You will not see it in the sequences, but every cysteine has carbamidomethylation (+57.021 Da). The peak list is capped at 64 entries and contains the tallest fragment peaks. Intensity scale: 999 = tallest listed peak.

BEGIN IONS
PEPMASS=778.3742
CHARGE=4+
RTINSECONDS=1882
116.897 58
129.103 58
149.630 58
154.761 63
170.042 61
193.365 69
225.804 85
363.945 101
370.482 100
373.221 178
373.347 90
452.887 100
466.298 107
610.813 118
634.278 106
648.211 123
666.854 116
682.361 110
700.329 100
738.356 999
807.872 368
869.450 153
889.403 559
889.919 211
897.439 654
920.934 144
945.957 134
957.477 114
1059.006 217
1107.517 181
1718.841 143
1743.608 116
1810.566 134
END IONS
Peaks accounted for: 373.22 [y3 +PTR] | 807.87 [y15^2] | 889.40 [y16^2 +Y] | 945.96 [y17^2 +L] | 738.36 [y20^3 +PPQ] | 682.36 [b6] | 897.44 [b8 +SQ] | 666.85 [b12^2] | 869.45 [a8]
Rank 1: IRGPEESQPPQLYAADEEEAPGTRDPTR picked at isotope +1
Confidence in the match: tentative
Could also be: IRGPEESQPPQ(+0.98)LYAADEEEAPGTRDPTR, speculative
The 1 Da shift has two readings: isotope or deamidation.
Precursor neutral mass: 3109.468 Da (M+1 peak)

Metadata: The specimen is from Homo sapiens. Protease: trypsin. MS/MS fragmentation: HCD.